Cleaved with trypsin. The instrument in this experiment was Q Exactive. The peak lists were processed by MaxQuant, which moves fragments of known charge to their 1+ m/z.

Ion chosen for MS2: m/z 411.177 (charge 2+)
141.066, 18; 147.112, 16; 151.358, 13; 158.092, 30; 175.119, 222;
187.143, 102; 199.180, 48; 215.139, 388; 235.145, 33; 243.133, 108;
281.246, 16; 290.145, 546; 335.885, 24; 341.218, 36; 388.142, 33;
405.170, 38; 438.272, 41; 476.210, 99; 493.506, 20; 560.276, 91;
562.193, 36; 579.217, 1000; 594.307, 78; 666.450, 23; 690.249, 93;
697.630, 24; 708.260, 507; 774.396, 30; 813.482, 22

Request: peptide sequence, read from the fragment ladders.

Precursor m/z 411.177, charge 2+, neutral mass 820.339 Da.

Beginning at water plus a proton (19.018), read the y ions from the C-terminus:
y1 175.119: +156.101 = R
y2 290.145: +115.026 = D
y3 405.170: +115.025 = D
y4 476.210: +71.040 = A
y5 579.217: +103.007 = C
y6 708.260: +129.043 = E
From: last y ion; to: whole peptide (MH+); difference: 113.09 = L/I

The matched peptide reads LECADDR and has a calculated mass of 820.339 Da. The steps do not tell L from I, so the letters chosen there are not shown by the ladders.

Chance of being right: 99%
Interpreted peaks:
* 158.092 = y1-NH3
* 175.119 = y1
* 215.139 = a2
* 243.133 = b2
* 290.145 = y2
* 388.142 = y3-NH3
* 405.170 = y3
* 476.210 = y4
* 562.193 = y5-NH3
* 579.217 = y5
* 690.249 = y6-H2O
* 708.260 = y6